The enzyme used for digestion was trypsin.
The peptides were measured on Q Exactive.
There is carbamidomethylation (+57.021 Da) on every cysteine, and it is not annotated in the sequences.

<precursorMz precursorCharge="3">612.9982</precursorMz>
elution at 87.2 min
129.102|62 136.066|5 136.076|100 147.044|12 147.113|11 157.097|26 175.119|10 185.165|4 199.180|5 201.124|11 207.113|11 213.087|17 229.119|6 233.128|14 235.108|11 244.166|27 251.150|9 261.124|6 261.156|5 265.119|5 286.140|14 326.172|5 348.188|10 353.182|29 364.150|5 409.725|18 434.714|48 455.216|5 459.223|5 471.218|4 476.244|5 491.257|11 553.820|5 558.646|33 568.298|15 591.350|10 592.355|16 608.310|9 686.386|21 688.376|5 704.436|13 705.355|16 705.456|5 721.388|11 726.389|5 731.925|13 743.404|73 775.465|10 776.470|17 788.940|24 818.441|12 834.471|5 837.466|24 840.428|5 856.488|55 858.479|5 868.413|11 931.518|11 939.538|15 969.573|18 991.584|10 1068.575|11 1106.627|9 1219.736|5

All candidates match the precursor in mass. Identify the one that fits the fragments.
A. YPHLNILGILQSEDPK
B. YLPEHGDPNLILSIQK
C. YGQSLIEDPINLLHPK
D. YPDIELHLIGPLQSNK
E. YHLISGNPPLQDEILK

D fits best. A count of matched b and y ions gives 5 for A, 3 for B, 3 for C, 16 for D and 3 for E.

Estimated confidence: confident
Assignments: imm. Y = 136.076 | y7 = 743.404 | y1-H2O = 129.102 | y8 = 856.488 | b7++ = 434.714 | y15+++ = 558.646 | y14++ = 788.940 | y15++ = 837.466 | y6 = 686.386 | y9 = 969.573 | int PD = 213.087 | int PDIELH = 705.355 | int PDIEL = 568.298 | a2 = 233.128 | b7 = 868.413 | y1 = 147.113 | b8++ = 491.257 | int DI-CO = 201.124 | y3 = 348.188 | int LH = 251.150 | y10 = 1106.627 | int DI = 229.119 | b2 = 261.124 | y10++ = 553.820 | y2 = 261.156 | y4 = 476.244 | a7 = 840.428 | y4-NH3 = 459.223 | int PDI = 326.172 | int PDIE = 455.216 | b4-H2O = 471.218